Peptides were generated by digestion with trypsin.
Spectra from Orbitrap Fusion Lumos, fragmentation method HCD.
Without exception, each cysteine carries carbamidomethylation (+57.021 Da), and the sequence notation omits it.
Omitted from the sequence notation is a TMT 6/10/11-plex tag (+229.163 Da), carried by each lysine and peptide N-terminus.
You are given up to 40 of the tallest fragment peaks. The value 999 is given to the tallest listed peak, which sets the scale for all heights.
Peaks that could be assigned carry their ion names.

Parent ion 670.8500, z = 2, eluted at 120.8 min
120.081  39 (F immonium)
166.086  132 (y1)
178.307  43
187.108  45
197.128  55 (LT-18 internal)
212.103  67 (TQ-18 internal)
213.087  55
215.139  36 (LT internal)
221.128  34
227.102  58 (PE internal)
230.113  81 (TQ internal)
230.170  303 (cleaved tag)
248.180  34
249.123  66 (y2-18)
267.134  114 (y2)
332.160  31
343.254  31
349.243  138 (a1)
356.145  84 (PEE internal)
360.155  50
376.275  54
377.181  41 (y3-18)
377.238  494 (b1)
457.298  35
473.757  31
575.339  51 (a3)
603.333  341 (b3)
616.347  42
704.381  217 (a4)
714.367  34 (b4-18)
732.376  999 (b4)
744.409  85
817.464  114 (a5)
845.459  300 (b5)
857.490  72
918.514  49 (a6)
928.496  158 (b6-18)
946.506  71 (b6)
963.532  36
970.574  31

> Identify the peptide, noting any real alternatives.
* FPEELTQTF	confident, 99%

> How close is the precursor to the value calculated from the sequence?
Compared with the calculated m/z (670.8504), the error amounts to -0.6 ppm.

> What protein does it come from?
Elongation factor 1-gamma (Eef1g, Q9D8N0), residues 328 to 336.

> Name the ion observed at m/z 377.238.
The ion observed at m/z 377.238 is b1. It represents the first residue (F), charge 1+.

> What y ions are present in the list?
y1 and y2.